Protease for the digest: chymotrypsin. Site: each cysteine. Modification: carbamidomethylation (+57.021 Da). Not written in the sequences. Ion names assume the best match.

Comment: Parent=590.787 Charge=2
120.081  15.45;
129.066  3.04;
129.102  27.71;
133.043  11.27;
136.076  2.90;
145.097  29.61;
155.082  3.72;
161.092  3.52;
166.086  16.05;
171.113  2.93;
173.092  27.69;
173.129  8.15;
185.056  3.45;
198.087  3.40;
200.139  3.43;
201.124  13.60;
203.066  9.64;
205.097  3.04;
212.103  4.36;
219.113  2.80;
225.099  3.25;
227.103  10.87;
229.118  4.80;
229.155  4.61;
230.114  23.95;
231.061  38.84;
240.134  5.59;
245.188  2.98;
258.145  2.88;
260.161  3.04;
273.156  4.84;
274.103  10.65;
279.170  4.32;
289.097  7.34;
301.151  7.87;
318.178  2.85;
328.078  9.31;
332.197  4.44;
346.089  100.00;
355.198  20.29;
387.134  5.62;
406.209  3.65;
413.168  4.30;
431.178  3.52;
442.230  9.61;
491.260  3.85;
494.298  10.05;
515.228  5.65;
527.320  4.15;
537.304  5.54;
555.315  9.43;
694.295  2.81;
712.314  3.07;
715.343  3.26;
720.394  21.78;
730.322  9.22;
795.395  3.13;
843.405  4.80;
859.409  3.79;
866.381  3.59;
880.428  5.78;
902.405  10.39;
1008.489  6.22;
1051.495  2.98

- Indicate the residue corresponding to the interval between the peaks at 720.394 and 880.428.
  They sit 160.034 apart, and that matches cysteine (C) with carbamidomethylation (residue mass 160.031).

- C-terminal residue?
  Phenylalanine, symbol F.

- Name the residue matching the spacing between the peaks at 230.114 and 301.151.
  With a residue mass of 71.037, alanine (A) matches the gap of 71.037.

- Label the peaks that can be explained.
  120.081  imm. F
133.043  imm. C(cam)
145.097  a2
155.082  b2-18
166.086  y1
173.092  b2
212.103  b3-18
230.114  b3
273.156  a4
279.170  y2
289.097  internal GAC
301.151  b4
355.198  internal PEK
387.134  internal CPE
442.230  internal PEKS
494.298  y4
515.228  internal CPEK
555.315  internal PEKSL
720.394  y6
880.428  y7
902.405  b9
1008.489  y9

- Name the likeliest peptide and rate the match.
  TAGACPEKSLF
ID confidence: almost certain

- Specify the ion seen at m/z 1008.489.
  The identity of the m/z 1008.489 peak is y9: the last 9 residues (GACPEKSLF), charge 1+.

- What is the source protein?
  3-dehydrosphinganine reductase (CELE_Y37E11AM.3, U4PBL3), residues 286 to 296.

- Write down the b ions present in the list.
  b2, b3, b4 and b9.

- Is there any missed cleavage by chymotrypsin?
  The peptide has 1, after L10.